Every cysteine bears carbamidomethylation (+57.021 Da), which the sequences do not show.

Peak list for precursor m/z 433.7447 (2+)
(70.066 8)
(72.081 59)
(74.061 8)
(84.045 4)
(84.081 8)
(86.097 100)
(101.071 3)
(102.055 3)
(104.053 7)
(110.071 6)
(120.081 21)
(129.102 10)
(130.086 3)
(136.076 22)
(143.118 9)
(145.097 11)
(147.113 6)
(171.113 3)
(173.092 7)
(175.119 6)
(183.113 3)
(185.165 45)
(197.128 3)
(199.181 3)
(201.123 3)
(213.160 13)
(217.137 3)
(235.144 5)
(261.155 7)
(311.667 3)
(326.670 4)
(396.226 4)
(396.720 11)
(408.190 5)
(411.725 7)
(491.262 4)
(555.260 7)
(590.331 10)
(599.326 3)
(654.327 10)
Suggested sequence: LVVFM(ox)NK [possible, 50%]; else IVVFM(ox)NK [possible, 50%]
I/L variants: identical fragment masses.
Measured neutral mass: 865.475 Da
Fragment annotation (best match):
* 86.097 = imm L/I
* 72.081 = imm V
* 185.165 = a_2
* 120.081 = imm F
* 213.160 = b_2
* 129.102 = y_1-18
* 590.331 = y_5-64
* 654.327 = y_5
* 84.081 = imm K-17
* 104.053 = imm M
* 261.155 = y_2
* 555.260 = y_4
* 147.113 = y_1
* 408.190 = y_3
* 491.262 = y_4-64
* 130.086 = y_1-17

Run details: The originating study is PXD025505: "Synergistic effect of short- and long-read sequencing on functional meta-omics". Recorded for this sample: organism: human gut metagenome; material: feces; clinical group: healthy; extract: protein fraction from sequential DNA/RNA/protein extraction, in-gel tryptic digest. Protease for the digest: trypsin. The measurements were made on Q Exactive HF.